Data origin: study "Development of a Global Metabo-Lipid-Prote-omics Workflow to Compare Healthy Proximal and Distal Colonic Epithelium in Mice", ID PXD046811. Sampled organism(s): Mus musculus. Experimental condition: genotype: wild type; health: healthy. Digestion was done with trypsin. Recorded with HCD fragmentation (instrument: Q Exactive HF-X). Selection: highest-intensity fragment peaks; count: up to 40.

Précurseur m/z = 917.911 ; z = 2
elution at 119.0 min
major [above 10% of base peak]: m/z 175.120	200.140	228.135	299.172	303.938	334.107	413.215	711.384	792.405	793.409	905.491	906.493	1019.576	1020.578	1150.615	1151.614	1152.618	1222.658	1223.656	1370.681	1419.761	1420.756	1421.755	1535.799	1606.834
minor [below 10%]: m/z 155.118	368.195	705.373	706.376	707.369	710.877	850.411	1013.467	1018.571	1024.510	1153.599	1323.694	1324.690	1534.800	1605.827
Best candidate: ADM(+15.99)MPFLYWNMMLR - 0.85
Molecular formula: C83H123N19O20S4; Calculated monoisotopic mass: 1833.8075 Da; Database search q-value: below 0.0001; Protein's organism: Mus musculus; Observed mass: 1833.807 Da
Fragment annotation: 175.120 = y(1), 850.411 = y(6), 1013.467 = y(7), 1370.681 = y(10), 334.107 = b(3)